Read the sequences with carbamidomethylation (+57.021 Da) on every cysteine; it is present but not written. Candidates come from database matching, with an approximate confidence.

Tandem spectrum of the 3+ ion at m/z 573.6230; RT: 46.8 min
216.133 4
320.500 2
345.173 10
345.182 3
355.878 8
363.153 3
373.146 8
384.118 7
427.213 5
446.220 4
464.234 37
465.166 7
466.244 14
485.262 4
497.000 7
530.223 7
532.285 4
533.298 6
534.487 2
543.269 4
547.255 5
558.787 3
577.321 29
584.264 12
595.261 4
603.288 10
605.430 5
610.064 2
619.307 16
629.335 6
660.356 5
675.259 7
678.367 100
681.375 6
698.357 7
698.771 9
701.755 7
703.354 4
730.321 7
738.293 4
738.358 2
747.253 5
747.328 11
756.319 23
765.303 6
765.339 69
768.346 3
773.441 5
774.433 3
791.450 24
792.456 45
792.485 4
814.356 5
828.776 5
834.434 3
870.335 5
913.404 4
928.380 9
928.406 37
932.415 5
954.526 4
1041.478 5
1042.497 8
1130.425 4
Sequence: ATKADDYYITITESK
Reliability: 90%
Monoisotopic mass: 1717.8410 Da | Share of listed intensity explained: 55% | Backbone bonds with an ion: 5 of 14 | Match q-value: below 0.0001 | Residues the ladder does not order: A1-Y7, T12-K15
Labelled peaks:
mz,ion
216.133,y2-H2O
345.173,y3-H2O
446.220,y4-H2O
464.234,y4
577.321,y5
584.264,b6-H2O
619.307,b11-H2O++
660.356,y6-H2O
678.367,y6
747.328,b7-H2O
765.339,b7
773.441,y7-H2O
774.433,y7-NH3
791.450,y7
928.406,b8
954.526,y8
1041.478,b9

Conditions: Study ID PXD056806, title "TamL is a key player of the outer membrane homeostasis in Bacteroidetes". The sample comes from Flavobacterium johnsoniae. Peptides were produced with trypsin as the protease. Acquired on timsTOF Pro.